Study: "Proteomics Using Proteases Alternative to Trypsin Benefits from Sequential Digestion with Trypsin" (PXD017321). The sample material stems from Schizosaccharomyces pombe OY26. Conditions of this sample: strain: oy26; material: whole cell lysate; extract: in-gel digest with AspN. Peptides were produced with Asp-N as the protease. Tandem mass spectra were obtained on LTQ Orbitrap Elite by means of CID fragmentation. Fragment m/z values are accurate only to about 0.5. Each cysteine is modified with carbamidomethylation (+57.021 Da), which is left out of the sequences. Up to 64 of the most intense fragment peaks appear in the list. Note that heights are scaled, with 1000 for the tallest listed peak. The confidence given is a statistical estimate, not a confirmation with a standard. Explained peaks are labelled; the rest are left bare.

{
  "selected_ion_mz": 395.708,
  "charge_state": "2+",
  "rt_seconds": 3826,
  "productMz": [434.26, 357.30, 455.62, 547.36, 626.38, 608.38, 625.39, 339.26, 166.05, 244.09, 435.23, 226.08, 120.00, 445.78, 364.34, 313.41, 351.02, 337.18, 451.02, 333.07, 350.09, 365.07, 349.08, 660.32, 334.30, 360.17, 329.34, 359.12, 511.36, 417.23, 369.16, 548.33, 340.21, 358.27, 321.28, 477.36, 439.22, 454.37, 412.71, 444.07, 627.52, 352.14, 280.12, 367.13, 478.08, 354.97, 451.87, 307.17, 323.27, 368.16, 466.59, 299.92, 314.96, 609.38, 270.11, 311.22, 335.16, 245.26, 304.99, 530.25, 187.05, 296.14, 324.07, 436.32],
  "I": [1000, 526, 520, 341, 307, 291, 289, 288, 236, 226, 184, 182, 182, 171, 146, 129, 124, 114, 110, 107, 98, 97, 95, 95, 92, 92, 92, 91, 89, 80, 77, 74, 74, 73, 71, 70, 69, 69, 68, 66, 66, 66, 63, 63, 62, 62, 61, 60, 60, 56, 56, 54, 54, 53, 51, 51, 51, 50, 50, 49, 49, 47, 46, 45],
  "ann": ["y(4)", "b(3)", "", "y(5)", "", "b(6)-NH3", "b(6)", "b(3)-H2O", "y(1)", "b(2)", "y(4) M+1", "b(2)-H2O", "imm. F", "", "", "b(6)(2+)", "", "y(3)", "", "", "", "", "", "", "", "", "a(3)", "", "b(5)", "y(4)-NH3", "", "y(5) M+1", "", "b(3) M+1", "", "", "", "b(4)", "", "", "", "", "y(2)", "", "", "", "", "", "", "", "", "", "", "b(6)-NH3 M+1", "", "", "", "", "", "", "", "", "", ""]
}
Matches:
1) DKLPGNF: confident, 98%
Modified residues: none
Monoisotopic mass: 789.4021 Da
Matched intensity: 54%
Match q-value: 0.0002
From protein: N-acetyltransferase ats1 (ats1, P79081)
Measured neutral mass: 789.401 Da